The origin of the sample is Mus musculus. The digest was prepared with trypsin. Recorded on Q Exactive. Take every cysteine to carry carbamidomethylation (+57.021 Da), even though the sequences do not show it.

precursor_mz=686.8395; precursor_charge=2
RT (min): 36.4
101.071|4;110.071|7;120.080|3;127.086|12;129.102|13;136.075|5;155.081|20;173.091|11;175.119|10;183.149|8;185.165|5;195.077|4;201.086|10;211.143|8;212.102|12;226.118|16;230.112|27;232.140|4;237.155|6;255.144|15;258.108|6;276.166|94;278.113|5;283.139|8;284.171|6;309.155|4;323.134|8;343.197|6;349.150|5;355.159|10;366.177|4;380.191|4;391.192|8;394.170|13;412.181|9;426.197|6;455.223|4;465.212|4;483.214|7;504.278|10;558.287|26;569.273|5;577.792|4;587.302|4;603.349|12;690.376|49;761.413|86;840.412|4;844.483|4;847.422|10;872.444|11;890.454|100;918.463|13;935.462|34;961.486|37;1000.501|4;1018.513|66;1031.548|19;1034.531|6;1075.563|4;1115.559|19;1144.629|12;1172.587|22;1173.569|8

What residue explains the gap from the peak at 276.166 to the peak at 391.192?
gap=115.026; residue=aspartate (D); residue mass=115.027

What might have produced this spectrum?
#1 AEGPGAEASVLDTR | 0.99

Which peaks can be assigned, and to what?
127.086 = internal GP-28, 155.081 = internal GP, 173.091 = a2, 175.119 = y1, 201.086 = b2, 212.102 = internal GPG, 226.118 = internal PGA, 230.112 = a3, 258.108 = b3, 276.166 = y2, 283.139 = internal GPGA, 355.159 = b4, 391.192 = y3, 394.170 = b5-18, 412.181 = b5, 426.197 = internal PGAEA, 455.223 = a6, 465.212 = b6-18, 483.214 = b6, 504.278 = y4, 558.287 = y11(2+), 577.792 = y12-18(2+), 603.349 = y5, 690.376 = y6, 761.413 = y7, 872.444 = y8-18, 890.454 = y8, 961.486 = y9, 1000.501 = y10-18, 1018.513 = y10, 1115.559 = y11, 1172.587 = y12

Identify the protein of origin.
Supervillin (Svil, Q8K4L3), residues 539 to 552.

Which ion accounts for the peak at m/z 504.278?
The identity of the m/z 504.278 peak is y4: the last 4 residues (LDTR), charge 1+.

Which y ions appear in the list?
y1, y2, y3, y4, y5, y6, y7, y8, y9, y10, y11 and y12.

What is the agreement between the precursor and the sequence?
Expected m/z 686.8388; deviation +1.0 ppm.